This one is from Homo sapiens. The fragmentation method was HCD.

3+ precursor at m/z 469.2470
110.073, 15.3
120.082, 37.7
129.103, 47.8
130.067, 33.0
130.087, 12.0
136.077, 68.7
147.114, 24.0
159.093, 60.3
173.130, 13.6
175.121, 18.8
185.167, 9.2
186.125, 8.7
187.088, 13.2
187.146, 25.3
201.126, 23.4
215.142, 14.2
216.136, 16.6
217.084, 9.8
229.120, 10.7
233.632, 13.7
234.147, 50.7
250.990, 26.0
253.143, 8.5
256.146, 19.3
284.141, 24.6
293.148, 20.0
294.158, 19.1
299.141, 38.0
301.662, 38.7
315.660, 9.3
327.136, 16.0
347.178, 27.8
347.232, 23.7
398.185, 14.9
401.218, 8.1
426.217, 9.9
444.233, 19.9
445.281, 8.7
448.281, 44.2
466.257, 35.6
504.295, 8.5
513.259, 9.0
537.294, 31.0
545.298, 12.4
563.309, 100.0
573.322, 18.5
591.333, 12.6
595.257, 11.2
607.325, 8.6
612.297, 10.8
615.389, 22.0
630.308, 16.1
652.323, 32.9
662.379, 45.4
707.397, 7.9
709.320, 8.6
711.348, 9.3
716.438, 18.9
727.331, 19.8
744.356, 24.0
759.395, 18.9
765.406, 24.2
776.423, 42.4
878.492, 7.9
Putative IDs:
  KSMPWNVDTLSK	0.99
Modified residues: none
Molecular formula: C62H100N16O19S
Source protein: Hsp90 co-chaperone Cdc37 (CDC37, Q16543)
Protein positions: 110-121
Protein's organism: Homo sapiens
Measured neutral mass: 1404.719 Da
Explained peaks:
y1-H2O: 129.10
y1-NH3: 130.09
y1: 147.11
imm(W): 159.09
internal LS-CO: 173.13
internal TL-CO: 187.15
internal LS: 201.13
internal TL: 215.14
b2: 216.14
internal DT: 217.08
y2: 234.15
internal PW-CO: 256.15
internal PW: 284.14
b5 2+: 315.66
b3: 347.18
y3: 347.23
internal PWN: 398.19
b4-H2O: 426.22
b4: 444.23
y4: 448.28
y5-H2O: 545.30
y5: 563.31
b5-H2O: 612.30
b5: 630.31
y6: 662.38
b6-NH3: 727.33
b6: 744.36
y7-NH3: 759.40
y7: 776.42